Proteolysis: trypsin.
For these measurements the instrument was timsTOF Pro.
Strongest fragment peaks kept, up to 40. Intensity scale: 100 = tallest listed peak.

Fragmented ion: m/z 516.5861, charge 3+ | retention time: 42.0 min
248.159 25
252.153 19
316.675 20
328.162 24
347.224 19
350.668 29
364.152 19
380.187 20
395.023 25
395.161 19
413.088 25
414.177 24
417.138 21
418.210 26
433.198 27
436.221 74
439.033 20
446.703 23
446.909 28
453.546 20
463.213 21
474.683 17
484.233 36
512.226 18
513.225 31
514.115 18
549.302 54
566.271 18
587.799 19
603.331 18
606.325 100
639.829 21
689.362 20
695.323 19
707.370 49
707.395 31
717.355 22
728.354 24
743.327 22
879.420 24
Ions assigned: 248.159 = y2; 436.221 = y4; 549.302 = y5; 606.325 = y6; 707.370 = y7; 717.355 = y13²⁺; 512.226 = b4; 418.210 = y4-H2O; 689.362 = y7-H2O; 484.233 = a4
Shortlist:
1) NM(+15.99)LHITDTGIGMTK (confident, 99%)
Monoisotopic mass: 1546.7483 Da
Share of listed intensity explained: 39%
Bonds covered: 7 of 13
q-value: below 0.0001